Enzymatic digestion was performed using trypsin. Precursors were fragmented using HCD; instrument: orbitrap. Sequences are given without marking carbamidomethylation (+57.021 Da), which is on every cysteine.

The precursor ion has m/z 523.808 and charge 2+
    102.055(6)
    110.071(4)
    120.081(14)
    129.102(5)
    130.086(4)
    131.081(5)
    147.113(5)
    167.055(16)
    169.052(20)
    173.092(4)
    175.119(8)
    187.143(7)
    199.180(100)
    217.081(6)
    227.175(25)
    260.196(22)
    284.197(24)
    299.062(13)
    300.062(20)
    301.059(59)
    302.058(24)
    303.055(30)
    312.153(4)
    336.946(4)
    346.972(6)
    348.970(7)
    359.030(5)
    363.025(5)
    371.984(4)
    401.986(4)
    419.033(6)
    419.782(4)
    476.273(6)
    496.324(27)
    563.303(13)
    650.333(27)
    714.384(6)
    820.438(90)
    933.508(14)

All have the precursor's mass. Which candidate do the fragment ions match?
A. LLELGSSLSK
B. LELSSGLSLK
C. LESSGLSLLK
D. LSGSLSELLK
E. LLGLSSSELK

E, sequence LLGLSSSELK. Matches (b and y ions) = 4 for A, 3 for B, 3 for C, 3 for D and 9 for E.

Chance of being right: 99%
Ion assignments:
- imm(E), 102.055
- y1-H2O, 129.102
- y1-NH3, 130.086
- y1, 147.113
- a2, 199.180
- int. SE, 217.081
- b2, 227.175
- y2, 260.196
- b3, 284.197
- y4, 476.273
- y5, 563.303
- y6, 650.333
- y8, 820.438
- y9, 933.508